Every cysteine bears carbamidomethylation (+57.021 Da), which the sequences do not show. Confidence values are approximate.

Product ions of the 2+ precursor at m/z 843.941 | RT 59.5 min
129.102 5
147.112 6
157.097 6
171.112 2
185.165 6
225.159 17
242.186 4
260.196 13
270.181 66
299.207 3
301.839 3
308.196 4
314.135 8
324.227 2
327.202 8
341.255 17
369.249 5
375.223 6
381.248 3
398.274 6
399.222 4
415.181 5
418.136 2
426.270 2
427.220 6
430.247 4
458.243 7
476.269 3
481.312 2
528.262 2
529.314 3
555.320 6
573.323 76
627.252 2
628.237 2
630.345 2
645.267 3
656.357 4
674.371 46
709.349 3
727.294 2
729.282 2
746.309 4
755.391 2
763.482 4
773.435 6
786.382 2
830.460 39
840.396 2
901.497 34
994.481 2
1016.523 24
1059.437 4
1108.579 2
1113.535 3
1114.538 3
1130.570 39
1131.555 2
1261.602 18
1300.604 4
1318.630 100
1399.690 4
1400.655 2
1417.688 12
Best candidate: VGLVGMNDAGVTPTDLK
Reliability: 99%
Competing matches: none
PTMs: none | Calculated mass: 1685.8658 Da | Intensity explained: 85% | Bond coverage: 15 of 16 | From protein: Amidohydrolase 3 domain-containing protein (SMACR_06116, A0A8S9A1Y2) | Protein positions: 291-307 | Organism: Sordaria macrospora | Precursor neutral mass: 1685.867 Da | Residues the ladder does not order: V1-G2
Ion assignments:
129.102 5 a2
147.112 6 y1
157.097 6 b2
171.112 2 internal GL
185.165 6 unknown
225.159 17 unknown
242.186 4 a3
260.196 13 y2
270.181 66 b3
299.207 3 unknown
301.839 3 unknown
308.196 4 unknown
314.135 8 internal PTD
324.227 2 unknown
327.202 8 internal GLVG
341.255 17 a4
369.249 5 b4
375.223 6 y3
381.248 3 unknown
398.274 6 a5
399.222 4 internal VTPT
415.181 5 internal TPTD
418.136 2 internal GMND
426.270 2 b5
427.220 6 internal PTDL
430.247 4 unknown
458.243 7 unknown
476.269 3 y4
481.312 2 unknown
528.262 2 unknown
529.314 3 unknown
555.320 6 unknown
573.323 76 y5
627.252 2 unknown
628.237 2 unknown
630.345 2 unknown
645.267 3 unknown
656.357 4 y6-H2O
674.371 46 y6
709.349 3 y14^2+
727.294 2 unknown
729.282 2 unknown
746.309 4 unknown
755.391 2 unknown
763.482 4 unknown
773.435 6 y7
786.382 2 b8
830.460 39 y8
840.396 2 b9-NH3
901.497 34 y9
994.481 2 unknown
1016.523 24 y10
1059.437 4 unknown
1108.579 2 unknown
1113.535 3 y11-NH3
1114.538 3 y11-NH3 iso1
1130.570 39 y11
1131.555 2 unknown
1261.602 18 y12
1300.604 4 unknown
1318.630 100 y13
1399.690 4 y14-H2O
1400.655 2 unknown
1417.688 12 y14

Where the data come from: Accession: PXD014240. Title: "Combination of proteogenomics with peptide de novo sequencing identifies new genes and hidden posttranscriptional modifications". The specimen is from Sordaria macrospora. Sample details: strain: R19027 (wild type); genotype: wild type; genome: PRJNA391581; material: mycelium; time: 7 days; medium: BMM liquid medium; method: trypsin digestion, pH 8. Cleaved with trypsin.